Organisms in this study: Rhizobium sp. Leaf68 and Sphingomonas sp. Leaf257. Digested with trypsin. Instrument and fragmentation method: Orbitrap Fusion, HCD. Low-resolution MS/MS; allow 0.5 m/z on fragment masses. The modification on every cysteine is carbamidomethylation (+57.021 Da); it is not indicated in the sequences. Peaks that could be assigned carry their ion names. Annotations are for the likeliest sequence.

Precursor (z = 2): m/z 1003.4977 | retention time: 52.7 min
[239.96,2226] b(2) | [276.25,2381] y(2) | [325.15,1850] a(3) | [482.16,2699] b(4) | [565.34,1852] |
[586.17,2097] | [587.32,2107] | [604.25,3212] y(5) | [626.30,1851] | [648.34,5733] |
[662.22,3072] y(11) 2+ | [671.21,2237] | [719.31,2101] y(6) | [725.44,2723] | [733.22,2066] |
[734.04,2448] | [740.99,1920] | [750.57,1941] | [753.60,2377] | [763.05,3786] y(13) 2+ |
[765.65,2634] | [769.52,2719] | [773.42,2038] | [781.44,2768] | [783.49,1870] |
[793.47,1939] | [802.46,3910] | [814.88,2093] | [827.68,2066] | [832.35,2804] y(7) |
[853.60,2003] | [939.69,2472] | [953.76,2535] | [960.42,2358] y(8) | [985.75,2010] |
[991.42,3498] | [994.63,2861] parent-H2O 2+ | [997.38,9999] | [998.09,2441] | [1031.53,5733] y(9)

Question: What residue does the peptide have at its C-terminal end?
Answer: The residue is arginine (R).

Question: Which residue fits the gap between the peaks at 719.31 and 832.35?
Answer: The two peaks differ by 113.04; this matches leucine or isoleucine (L/I), residue mass 113.08.

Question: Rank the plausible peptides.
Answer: (pyro)-QQIETTYKAQLDQAETR (99%)

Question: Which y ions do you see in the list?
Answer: y2, y5, y6, y7, y8, y9, y11 and y13.

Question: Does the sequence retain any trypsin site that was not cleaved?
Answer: 1 found, after K8.